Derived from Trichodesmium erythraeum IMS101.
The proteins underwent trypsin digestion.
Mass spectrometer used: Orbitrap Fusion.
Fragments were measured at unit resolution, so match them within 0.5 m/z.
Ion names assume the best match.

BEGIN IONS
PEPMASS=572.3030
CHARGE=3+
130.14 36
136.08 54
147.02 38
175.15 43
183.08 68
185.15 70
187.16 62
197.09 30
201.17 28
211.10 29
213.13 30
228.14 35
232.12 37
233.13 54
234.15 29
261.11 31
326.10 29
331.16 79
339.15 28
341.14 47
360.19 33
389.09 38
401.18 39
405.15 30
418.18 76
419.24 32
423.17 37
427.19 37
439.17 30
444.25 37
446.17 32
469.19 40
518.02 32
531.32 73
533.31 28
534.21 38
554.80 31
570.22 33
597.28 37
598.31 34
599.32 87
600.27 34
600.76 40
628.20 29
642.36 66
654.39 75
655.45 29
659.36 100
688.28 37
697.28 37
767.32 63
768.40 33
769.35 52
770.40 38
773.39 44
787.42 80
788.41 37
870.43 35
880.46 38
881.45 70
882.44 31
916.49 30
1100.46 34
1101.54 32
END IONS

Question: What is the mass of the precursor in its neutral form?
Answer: 1713.887 Da, the result of (m/z minus 1.00728) times 3.

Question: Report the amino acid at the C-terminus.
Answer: R, that is, arginine.

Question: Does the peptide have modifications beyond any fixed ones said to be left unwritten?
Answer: Yes, oxidation on M8.

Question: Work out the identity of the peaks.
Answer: [(175.15, "y1 +R"), (232.12, "y2 +G"), (418.18, "y3 +W"), (531.32, "y4 +I"), (659.36, "y5 +Q"), (787.42, "y7 +GA"), (688.28, "y12(2+)"), (213.13, "b2 +VI"), (341.14, "b3 +Q"), (533.31, "b5-H2O"), (185.15, "a2"), (788.41, "y7+i")]

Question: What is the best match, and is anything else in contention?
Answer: VIQPLTEM(ox)GAQIWGR
Estimated probability: 99%

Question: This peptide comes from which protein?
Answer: 3-phosphoshikimate 1-carboxyvinyltransferase (aroA, Q10VA4), residues 155 to 169.

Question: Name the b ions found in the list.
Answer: b2 and b3.

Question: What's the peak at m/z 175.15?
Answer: Peak at m/z 175.15, assigned y1: the last residue (R), charge 1+.

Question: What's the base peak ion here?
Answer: The peak at m/z 659.36 is assigned to y5, which represents the last 5 residues (QIWGR), charge 1+.